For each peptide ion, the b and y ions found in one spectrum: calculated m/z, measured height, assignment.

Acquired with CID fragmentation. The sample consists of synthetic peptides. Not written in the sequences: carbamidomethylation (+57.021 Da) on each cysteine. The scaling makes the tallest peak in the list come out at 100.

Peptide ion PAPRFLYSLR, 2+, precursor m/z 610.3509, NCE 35
{1122.642, 1%} = y9,{1051.605, 2%} = y8
{1045.583, 59%} = b9,{954.552, 2%} = y7
{932.499, 24%} = b8,{845.467, 24%} = b7
{798.451, 68%} = y6,{682.404, 14%} = b6
{651.382, 20%} = y5,{569.319, 10%} = b5
{538.298, 21%} = y4,{526.306, 100%} = y8 2+
{523.295, 7%} = b9 2+,{477.780, 3%} = y7 2+
{466.753, 5%} = b8 2+,{423.237, 6%} = b7 2+
{422.251, 15%} = b4,{399.729, 1%} = y6 2+
{375.235, 9%} = y3,{341.705, 3%} = b6 2+
{326.195, 1%} = y5 2+,{288.203, 5%} = y2
{285.163, 1%} = b5 2+,{266.150, 1%} = b3
{175.119, 10%} = y1

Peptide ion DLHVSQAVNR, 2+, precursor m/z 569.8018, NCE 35
{1023.569, 1%} = y9,{964.485, 2%} = b9
{910.485, 4%} = y8,{850.442, 5%} = b8
{773.426, 51%} = y7,{751.373, 4%} = b7
{680.336, 4%} = b6,{674.358, 82%} = y6
{587.326, 9%} = y5,{552.278, 18%} = b5
{512.288, 44%} = y9 2+,{482.746, 1%} = b9 2+
{465.246, 26%} = b4,{459.267, 8%} = y4
{455.746, 100%} = y8 2+,{425.725, 1%} = b8 2+
{388.230, 5%} = y3,{387.217, 1%} = y7 2+
{376.190, 1%} = b7 2+,{366.177, 41%} = b3
{294.167, 1%} = y5 2+,{289.162, 5%} = y2
{229.118, 6%} = b2,{175.119, 2%} = y1

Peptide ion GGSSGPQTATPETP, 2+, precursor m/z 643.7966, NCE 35
{1172.543, 28%} = y12,{1171.523, 72%} = b13
{1085.511, 3%} = y11,{1070.475, 23%} = b12
{998.479, 5%} = y10,{941.457, 3%} = y9
{941.432, 3%} = b11,{844.405, 100%} = y8
{844.380, 100%} = b10,{743.332, 51%} = b9
{716.346, 19%} = y7,{672.295, 8%} = b8
{615.298, 13%} = y6,{571.247, 17%} = b7
{544.261, 64%} = y5,{443.214, 97%} = y4
{443.188, 97%} = b6,{346.161, 8%} = y3
{346.136, 8%} = b5,{289.114, 1%} = b4
{217.118, 7%} = y2

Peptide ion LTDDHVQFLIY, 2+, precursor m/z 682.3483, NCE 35
{1250.605, 1%} = y10,{1182.615, 15%} = b10
{1149.557, 1%} = y9,{1069.531, 25%} = b9
{1034.531, 3%} = y8,{956.447, 5%} = b8
{919.504, 3%} = y7,{809.379, 5%} = b7
{782.445, 1%} = y6,{625.806, 24%} = y10 2+
{591.811, 100%} = b10 2+,{575.282, 12%} = y9 2+
{555.318, 4%} = y4,{535.269, 41%} = b9 2+
{517.769, 3%} = y8 2+,{460.255, 3%} = y7 2+
{445.193, 11%} = b4,{408.249, 1%} = y3
{405.193, 1%} = b7 2+,{341.164, 1%} = b6 2+
{330.166, 7%} = b3,{295.165, 7%} = y2
{215.139, 1%} = b2

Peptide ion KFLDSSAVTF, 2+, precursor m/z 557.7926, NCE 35
{986.483, 1%} = y9,{949.499, 74%} = b9
{848.451, 100%} = b8,{839.415, 1%} = y8
{749.383, 8%} = b7,{726.330, 3%} = y7
{678.346, 3%} = b6,{611.304, 3%} = y6
{591.314, 3%} = b5,{524.271, 2%} = y5
{504.282, 5%} = b4,{475.253, 81%} = b9 2+
{437.239, 1%} = y4,{424.729, 3%} = b8 2+
{389.255, 3%} = b3,{375.195, 1%} = b7 2+
{366.202, 4%} = y3,{296.160, 1%} = b5 2+
{276.171, 1%} = b2,{267.134, 59%} = y2
{166.086, 15%} = y1

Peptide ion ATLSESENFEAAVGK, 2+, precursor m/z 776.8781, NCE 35
{1406.643, 6%} = b14,{1380.664, 3%} = y13
{1349.622, 30%} = b13,{1267.580, 21%} = y12
{1250.554, 17%} = b12,{1180.548, 20%} = y11
{1179.516, 13%} = b11,{1108.479, 12%} = b10
{1051.505, 53%} = y10,{979.437, 8%} = b9
{964.473, 100%} = y9,{835.431, 17%} = y8
{832.368, 8%} = b8,{741.360, 16%} = y14 2+
{721.388, 12%} = y7,{718.325, 14%} = b7
{690.836, 25%} = y13 2+,{634.294, 11%} = y12 2+
{589.283, 14%} = b6,{574.320, 14%} = y6
{526.256, 5%} = y10 2+,{502.251, 5%} = b5
{445.277, 18%} = y5,{418.219, 6%} = y8 2+
{374.240, 13%} = y4,{373.208, 2%} = b4
{361.198, 4%} = y7 2+,{303.203, 13%} = y3
{286.176, 3%} = b3

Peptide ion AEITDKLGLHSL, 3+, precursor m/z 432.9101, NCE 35
{882.504, 1%} = y8,{828.446, 1%} = b8
{771.425, 1%} = b7,{767.477, 1%} = y7
{658.341, 1%} = b6,{639.382, 1%} = y6
{613.343, 8%} = y11 2+,{583.314, 5%} = b11 2+
{548.822, 100%} = y10 2+,{539.798, 10%} = b10 2+
{530.246, 1%} = b5,{526.298, 6%} = y5
{492.280, 40%} = y9 2+,{471.269, 1%} = b9 2+
{469.277, 1%} = y4,{441.756, 3%} = y8 2+
{415.219, 10%} = b4,{414.727, 10%} = b8 2+
{386.216, 2%} = b7 2+,{384.242, 1%} = y7 2+
{356.193, 1%} = y3,{329.674, 1%} = b6 2+
{320.195, 3%} = y6 2+,{314.171, 4%} = b3
{263.653, 1%} = y5 2+,{235.142, 1%} = y4 2+
{219.134, 1%} = y2,{201.087, 23%} = b2
{132.102, 1%} = y1

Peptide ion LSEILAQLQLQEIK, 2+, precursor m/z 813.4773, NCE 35
{1479.842, 22%} = b13,{1425.831, 2%} = y12
{1366.758, 16%} = b12,{1296.789, 13%} = y11
{1237.715, 25%} = b11,{1183.704, 62%} = y10
{1109.656, 26%} = b10,{1070.620, 100%} = y9
{999.583, 57%} = y8,{996.572, 23%} = b9
{871.525, 48%} = y7,{868.514, 19%} = b8
{758.441, 44%} = y6,{756.935, 9%} = y13 2+
{755.430, 19%} = b7,{713.419, 6%} = y12 2+
{648.898, 4%} = y11 2+,{630.382, 32%} = y5
{627.371, 16%} = b6,{592.356, 2%} = y10 2+
{556.334, 15%} = b5,{535.814, 2%} = y9 2+
{517.298, 22%} = y4,{500.295, 8%} = y8 2+
{443.250, 17%} = b4,{436.266, 1%} = y7 2+
{389.239, 11%} = y3,{330.166, 12%} = b3
{260.197, 4%} = y2